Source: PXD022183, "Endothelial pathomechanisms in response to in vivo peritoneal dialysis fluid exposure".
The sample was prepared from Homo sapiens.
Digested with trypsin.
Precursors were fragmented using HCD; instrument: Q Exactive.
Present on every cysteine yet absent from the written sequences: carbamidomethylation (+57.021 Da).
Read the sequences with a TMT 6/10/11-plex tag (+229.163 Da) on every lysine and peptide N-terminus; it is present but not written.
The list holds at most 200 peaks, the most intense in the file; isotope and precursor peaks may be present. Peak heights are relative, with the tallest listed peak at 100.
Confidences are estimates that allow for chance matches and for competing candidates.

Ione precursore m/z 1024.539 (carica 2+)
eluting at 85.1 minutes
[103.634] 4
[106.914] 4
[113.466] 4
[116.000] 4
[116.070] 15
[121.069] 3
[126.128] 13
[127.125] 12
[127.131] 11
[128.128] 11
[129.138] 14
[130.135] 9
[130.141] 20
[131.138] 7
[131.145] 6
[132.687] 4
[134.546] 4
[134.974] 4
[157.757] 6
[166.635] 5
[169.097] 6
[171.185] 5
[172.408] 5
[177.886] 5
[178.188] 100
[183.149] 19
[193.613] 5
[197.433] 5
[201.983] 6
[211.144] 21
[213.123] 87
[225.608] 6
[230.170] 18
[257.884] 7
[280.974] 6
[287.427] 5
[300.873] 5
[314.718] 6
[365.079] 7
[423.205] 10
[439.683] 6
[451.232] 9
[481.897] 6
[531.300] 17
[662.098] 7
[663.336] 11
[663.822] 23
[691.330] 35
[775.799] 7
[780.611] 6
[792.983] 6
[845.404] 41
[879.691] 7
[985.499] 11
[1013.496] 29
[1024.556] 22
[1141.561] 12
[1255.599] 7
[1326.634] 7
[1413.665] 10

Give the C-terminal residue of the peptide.
Residue: proline (P).

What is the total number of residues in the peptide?
The peptide is 18 residues long.

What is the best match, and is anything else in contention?
TAECPGPAQNASPLVLPP
Certainty: 99%

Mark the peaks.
[(116.070, "y1+"), (213.123, "y2+"), (531.300, "b3+"), (691.330, "b4+"), (845.404, "b6+"), (1013.496, "b8+"), (1141.561, "b9+"), (1255.599, "b10+"), (1326.634, "b11+"), (1413.665, "b12+"), (663.336, "a4+"), (985.499, "a8+"), (169.097, "int. PA"), (183.149, "int. PL-CO"), (211.144, "int. PL"), (451.232, "int. PGPAQ"), (230.170, "whole tag"), (126.128, "reporter"), (127.125, "reporter"), (127.131, "reporter"), (128.128, "reporter"), (129.138, "reporter"), (130.135, "reporter"), (130.141, "reporter"), (131.138, "reporter"), (131.145, "reporter")]

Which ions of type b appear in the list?
b3, b4, b6, b8, b9, b10, b11 and b12.